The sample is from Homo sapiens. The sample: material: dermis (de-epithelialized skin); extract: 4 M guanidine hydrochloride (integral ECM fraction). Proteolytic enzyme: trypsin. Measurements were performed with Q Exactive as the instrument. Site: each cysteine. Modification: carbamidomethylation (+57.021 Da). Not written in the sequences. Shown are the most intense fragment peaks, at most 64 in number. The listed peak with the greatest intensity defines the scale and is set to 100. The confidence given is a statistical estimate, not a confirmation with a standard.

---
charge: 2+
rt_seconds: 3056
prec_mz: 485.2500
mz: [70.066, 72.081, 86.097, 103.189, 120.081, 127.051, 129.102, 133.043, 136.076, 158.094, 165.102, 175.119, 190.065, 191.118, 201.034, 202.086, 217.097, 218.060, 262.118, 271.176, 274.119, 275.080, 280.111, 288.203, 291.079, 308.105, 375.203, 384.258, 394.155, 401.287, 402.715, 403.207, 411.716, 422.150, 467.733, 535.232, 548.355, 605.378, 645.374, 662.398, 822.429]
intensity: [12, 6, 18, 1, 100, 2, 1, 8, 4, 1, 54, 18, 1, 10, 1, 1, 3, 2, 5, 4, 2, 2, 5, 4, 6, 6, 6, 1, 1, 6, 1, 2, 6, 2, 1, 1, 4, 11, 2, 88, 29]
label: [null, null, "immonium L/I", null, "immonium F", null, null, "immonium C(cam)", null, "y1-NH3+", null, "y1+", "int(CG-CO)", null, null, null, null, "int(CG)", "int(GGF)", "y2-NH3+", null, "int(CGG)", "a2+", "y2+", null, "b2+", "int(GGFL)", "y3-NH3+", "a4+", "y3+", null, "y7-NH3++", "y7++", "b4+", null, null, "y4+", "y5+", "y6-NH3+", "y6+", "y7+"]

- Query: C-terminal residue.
  Arginine, symbol R.

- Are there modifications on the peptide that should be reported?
  Modifications to report: none.

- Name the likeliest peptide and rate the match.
  FCGGFLIR (almost certain, 99%)

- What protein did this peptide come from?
  Chymase (CMA1, P23946), residues 50 to 57.

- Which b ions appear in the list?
  b2 and b4.

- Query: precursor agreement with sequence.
  Calculated m/z: 485.2524; error: -4.9 ppm.